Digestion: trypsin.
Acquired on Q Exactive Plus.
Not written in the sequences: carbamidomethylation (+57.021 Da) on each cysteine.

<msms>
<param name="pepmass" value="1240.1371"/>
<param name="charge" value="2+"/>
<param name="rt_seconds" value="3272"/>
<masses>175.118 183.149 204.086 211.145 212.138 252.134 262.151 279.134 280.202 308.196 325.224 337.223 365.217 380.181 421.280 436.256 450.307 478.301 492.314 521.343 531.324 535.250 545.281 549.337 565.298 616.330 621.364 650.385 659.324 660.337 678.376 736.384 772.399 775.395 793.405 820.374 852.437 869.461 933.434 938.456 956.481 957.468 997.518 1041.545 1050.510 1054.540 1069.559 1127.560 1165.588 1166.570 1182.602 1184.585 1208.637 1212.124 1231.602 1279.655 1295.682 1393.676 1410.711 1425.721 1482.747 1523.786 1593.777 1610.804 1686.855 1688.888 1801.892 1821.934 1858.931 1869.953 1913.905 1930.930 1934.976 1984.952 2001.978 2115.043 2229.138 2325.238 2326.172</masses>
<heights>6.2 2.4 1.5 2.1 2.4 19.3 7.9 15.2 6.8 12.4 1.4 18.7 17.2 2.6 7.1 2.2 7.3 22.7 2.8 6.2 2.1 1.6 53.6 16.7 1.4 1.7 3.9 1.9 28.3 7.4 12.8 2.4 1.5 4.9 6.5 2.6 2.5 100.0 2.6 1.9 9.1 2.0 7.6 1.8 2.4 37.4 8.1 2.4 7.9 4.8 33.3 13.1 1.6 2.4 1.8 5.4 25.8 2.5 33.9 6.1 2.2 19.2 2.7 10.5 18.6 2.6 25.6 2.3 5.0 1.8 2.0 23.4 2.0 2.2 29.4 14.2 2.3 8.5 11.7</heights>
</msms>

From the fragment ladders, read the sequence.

The precursor is at m/z 1240.1371, its charge is 2+, and its neutral mass is 2478.260 Da.

y-ion series, C-terminus onward, starting at 19.018 (water plus a proton):
y1 175.118: +156.100 = R
y2 262.151: +87.033 = S
y4 545.281: +283.130 = a gap (could be P + W, in either order)
y5 659.324: +114.043 = N
y7 869.461: +210.137 = a gap (could be L/I + P, in either order)
y8 997.518: +128.057 = Q
y9 1054.540: +57.022 = G
y10 1182.602: +128.062 = Q
y11 1295.682: +113.080 = L/I
y12 1410.711: +115.029 = D
y13 1523.786: +113.075 = L/I
y14 1686.855: +163.069 = Y
y15 1801.892: +115.037 = D
y16 1930.930: +129.038 = E
y17 2001.978: +71.048 = A
y18 2115.043: +113.065 = L/I
Intact peptide (MH+) less the final y ion: 364.22 = an unassigned stretch

b ladder as read from the N-terminus, with a proton (1.007) as the base:
b? 252.134: +251.127 = an unassigned stretch
b? 365.217: +113.083 = L/I
b? 478.301: +113.084 = L/I
b? 549.337: +71.036 = A
b? 678.376: +129.039 = E
b? 793.405: +115.029 = D
b? 1069.559: +276.154 = a gap (could be L/I + Y, in either order)
b? 1184.585: +115.026 = D
b? 1425.721: +241.136 = a gap (could be L/I + Q, in either order)
b? 1482.747: +57.026 = G
b? 1610.804: +128.057 = Q
b? 1934.976: +324.172 = an unassigned stretch

What the steps support is <251.127>LLAEDYLDLQGQ<210.137>N<283.130>SR; they leave the rest open. Read L as L or I.

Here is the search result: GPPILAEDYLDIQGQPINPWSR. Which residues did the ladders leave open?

Gap 251.127 -> GPP (251.127)
Gap 210.137 -> PI (210.137)
Gap 283.130 -> PW (283.132)
Its calculated mass is 2478.254 Da, and the precursor gives 2478.260.

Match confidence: 0.99
Assigned peaks: y1 175.118, PI-CO internal 183.149, PI internal 211.145, b3 252.134, y2 262.151, PPI internal 308.196, a4 337.223, b4 365.217, PPIL internal 421.280, a5 450.307, b5 478.301, PPILA internal 492.314, a6 521.343, b6-H2O 531.324, y4 545.281, b6 549.337, PPILAE internal 621.364, a7 650.385, y5 659.324, b7 678.376, b8-H2O 775.395, b8 793.405, y7-NH3 852.437, y7 869.461, b9-H2O 938.456, y8 997.518, y9 1054.540, b10 1069.559, b11-H2O 1166.570, y10 1182.602, b11 1184.585, b12-H2O 1279.655, y11 1295.682, y12-NH3 1393.676, y12 1410.711, b13 1425.721, b14 1482.747, y13 1523.786, b15-NH3 1593.777, b15 1610.804, y14 1686.855, y15 1801.892, y16-NH3 1913.905, y16 1930.930, b18 1934.976, y17-NH3 1984.952, y17 2001.978, y18 2115.043